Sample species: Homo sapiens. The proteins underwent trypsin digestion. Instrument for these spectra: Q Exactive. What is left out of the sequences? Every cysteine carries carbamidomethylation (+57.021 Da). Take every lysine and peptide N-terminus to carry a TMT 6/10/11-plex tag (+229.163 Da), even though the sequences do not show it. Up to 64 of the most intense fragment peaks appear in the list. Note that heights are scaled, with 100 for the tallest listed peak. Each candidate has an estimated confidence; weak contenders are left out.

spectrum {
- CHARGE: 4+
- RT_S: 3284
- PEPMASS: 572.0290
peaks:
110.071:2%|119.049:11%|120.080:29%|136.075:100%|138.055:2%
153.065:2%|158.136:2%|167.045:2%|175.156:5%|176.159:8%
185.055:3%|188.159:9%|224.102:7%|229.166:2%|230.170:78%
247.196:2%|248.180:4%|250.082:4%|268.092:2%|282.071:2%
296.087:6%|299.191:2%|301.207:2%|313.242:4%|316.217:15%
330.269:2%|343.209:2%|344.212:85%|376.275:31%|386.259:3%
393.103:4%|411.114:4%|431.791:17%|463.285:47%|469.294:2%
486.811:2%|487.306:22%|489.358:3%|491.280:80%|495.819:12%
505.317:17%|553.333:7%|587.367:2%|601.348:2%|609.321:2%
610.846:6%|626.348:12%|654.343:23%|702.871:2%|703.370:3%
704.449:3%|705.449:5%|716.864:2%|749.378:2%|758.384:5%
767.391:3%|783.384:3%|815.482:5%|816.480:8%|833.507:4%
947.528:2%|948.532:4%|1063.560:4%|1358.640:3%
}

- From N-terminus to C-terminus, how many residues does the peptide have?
  12 residues long.

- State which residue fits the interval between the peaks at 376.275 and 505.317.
  Measured gap 129.042 versus residue mass 129.043: a match to glutamate (E).

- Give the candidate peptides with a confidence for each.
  {"NFYES[Phospho]DDDQKEK": 0.99}

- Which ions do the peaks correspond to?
  120.080 [immonium F] | 136.075 [immonium Y] | 230.170 [whole tag] | 316.217 [a1] | 344.212 [b1] | 376.275 [y1] | 431.791 [y3²⁺] | 463.285 [a2] | 486.811 [y4-H2O²⁺] | 487.306 [y2-H2O] | 491.280 [b2] | 495.819 [y4²⁺] | 505.317 [y2] | 553.333 [y5²⁺] | 601.348 [internal DQK] | 610.846 [y6²⁺] | 626.348 [a3] | 654.343 [b3] | 702.871 [y8-H3PO4²⁺] | 703.370 [y8-H3PO4²⁺+i] | 767.391 [y9-H3PO4²⁺] | 783.384 [b4]

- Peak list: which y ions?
  y1, y2, y3, y4, y5 and y6.